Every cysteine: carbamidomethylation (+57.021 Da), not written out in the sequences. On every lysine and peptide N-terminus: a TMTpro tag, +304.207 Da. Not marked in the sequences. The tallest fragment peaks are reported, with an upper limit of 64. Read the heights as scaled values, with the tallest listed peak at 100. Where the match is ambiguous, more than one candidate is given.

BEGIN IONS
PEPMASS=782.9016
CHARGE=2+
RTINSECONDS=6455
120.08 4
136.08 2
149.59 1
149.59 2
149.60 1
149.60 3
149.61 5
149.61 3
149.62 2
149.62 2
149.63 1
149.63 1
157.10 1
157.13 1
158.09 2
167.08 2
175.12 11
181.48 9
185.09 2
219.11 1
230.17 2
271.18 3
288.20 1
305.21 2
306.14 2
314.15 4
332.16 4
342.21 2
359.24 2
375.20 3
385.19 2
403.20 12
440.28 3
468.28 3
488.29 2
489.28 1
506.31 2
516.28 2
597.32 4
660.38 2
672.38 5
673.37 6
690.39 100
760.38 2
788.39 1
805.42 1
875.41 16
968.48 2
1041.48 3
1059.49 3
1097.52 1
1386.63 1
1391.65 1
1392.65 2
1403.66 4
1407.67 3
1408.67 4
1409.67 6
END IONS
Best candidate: YEYDPSFAIR
How sure: 99%
Molecular formula: C67[13C]7H106N14[15N]2O21
Monoisotopic mass: 1563.7894 Da
Precursor mass error: -0.5 ppm
Cleavages seen: 8 of 9
Precursor neutral mass: 1563.789 Da
Order not shown by the fragments: P5-S6
Ions assigned:
690.39: y6
875.41: b4
403.20: int PSFA
175.12: y1
673.37: y6-NH3
672.38: y6-H2O
332.16: int PSF
597.32: b2
314.15: int PSF-H2O
120.08: imm(F)
468.28: b1
1041.48: b6-H2O
440.28: a1
1059.49: b6
271.18: y2-NH3
516.28: int PSFAI
968.48: y8
760.38: b3
158.09: y1-NH3
342.21: y3-NH3
167.08: int PS-H2O
185.09: int PS
305.21: whole tag
506.31: y4
359.24: y3
136.08: imm(Y)
306.14: int SFA
788.39: y7-NH3
489.28: y4-NH3
288.20: y2
1097.52: y9
805.42: y7
219.11: int FA
157.10: int PS-CO

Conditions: Organisms in this study: Homo sapiens and Mus musculus. Experimental condition: run type: fraction series; material: hippocampus; tmt channels: wild type and Crbn knockout mice (4 each); fraction: 4. Cleavage enzyme: trypsin. Which instrument and fragmentation? Orbitrap Eclipse and HCD.